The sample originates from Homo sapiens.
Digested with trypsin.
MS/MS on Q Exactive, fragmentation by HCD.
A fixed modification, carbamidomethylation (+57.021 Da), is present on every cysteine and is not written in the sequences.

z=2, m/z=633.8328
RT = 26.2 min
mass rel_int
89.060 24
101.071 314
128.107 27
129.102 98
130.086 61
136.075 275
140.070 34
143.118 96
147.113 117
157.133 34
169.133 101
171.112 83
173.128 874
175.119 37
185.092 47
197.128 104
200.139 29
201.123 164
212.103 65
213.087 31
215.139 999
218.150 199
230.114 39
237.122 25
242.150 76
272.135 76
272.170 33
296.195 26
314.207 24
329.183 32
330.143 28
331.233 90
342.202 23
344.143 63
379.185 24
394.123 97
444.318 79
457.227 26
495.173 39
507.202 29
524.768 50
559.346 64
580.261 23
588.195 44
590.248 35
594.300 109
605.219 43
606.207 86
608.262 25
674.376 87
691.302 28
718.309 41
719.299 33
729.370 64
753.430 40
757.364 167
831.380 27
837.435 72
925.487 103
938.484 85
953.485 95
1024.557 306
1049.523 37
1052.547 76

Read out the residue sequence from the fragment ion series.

Converting the precursor at m/z 633.8328 (2+) to neutral mass gives 1265.651 Da.

Starting from water plus a proton (19.018), the y series reads from the C-terminus:
y1 147.113: +128.095 = K
y2 218.150: +71.037 = A
y3 331.233: +113.083 = L/I
y4 444.318: +113.085 = L/I
y5 559.346: +115.028 = D
y6 674.376: +115.030 = D
y7 837.435: +163.059 = Y
y8 938.484: +101.049 = T
From the last y ion to the intact peptide (MH+): 328.17 = a gap (residues unknown)

Reading the b ions from the N-terminus, with a proton (1.007) as the start:
b2 201.123: +200.116 = a gap, perhaps L/I + S, or T + V
b3 329.183: +128.060 = Q
b? 1049.523: +720.340 = a gap (residues unknown)
Between the last b ion and the whole peptide (MH+ - H2O): 199.12 = a gap, perhaps A + K

Reading, N- to C-terminus: <200.116>QTYDDLLAK (unresolved stretches are given as masses). I and L are not distinguished.

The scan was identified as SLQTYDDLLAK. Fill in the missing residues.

200.116 Da is SL, whose residues add up to 200.116.
Whole peptide: calculated 1265.650 Da, measured 1265.651.

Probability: 0.99
Explained peaks:
* 101.071 = immonium Q
* 129.102 = y1-H2O
* 130.086 = y1-NH3
* 136.075 = immonium Y
* 147.113 = y1
* 173.128 = a2
* 200.139 = y2-H2O
* 201.123 = b2
* 218.150 = y2
* 314.207 = y3-NH3
* 329.183 = b3
* 331.233 = y3
* 342.202 = int DLL
* 344.143 = int DDL
* 394.123 = int YDD
* 444.318 = y4
* 457.227 = int DDLL
* 495.173 = int TYDD
* 524.768 = y9-H2O(2+)
* 559.346 = y5
* 674.376 = y6
* 837.435 = y7
* 938.484 = y8
* 1049.523 = b9